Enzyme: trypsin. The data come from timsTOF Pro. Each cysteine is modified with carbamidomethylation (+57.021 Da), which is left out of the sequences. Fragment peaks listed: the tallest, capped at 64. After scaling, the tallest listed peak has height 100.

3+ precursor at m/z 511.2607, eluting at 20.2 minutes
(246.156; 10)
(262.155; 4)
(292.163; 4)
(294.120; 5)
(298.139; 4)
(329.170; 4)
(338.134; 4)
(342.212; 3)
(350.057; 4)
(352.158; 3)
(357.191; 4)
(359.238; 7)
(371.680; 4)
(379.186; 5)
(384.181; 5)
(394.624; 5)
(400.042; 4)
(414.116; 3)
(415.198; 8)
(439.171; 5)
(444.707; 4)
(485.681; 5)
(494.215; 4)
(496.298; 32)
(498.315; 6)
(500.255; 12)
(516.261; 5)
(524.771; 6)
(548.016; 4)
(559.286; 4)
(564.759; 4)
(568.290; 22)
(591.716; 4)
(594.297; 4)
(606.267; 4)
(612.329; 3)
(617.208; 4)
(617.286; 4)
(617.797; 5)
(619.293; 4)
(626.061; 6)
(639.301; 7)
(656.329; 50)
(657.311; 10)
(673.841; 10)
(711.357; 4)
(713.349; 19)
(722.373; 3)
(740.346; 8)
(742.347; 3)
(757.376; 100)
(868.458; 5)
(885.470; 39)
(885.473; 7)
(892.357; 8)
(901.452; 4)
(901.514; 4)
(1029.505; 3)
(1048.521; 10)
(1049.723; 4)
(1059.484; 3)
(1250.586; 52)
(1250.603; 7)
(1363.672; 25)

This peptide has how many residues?
Length: 13 residues.

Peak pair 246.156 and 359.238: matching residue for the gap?
The spacing of 113.082 matches leucine or isoleucine (L/I), whose residue mass is 113.084.

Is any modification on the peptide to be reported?
No, there is none to report.

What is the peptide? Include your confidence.
1. APIDSYKTCHLAR, probability 99%

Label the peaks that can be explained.
y2 (246.156) | y3 (359.238) | y4 (496.298) | y5 (656.329) | y6 (757.376) | y6^2 (379.186) | y7 (885.473) | y8 (1048.521) | y8^2 (524.771) | y9^2 (568.290) | y10 (1250.586) | y11 (1363.672) | y3-NH3 (342.212) | y5-NH3 (639.301) | y6-NH3 (740.346) | y7-NH3 (868.458) | y8-NH3^2 (516.261) | y9-H2O^2 (559.286) | y10-NH3^2 (617.286) | y11-NH3^2 (673.841) | int. YK (292.163)

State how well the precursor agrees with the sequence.
-0.7 ppm, based on a calculated m/z of 511.2610.

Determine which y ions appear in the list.
y2, y3, y4, y5, y6, y7, y8, y9, y10 and y11.

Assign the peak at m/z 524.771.
That's y8^2 at m/z 524.771, in other words the last 8 residues (YKTCHLAR), charge 2+.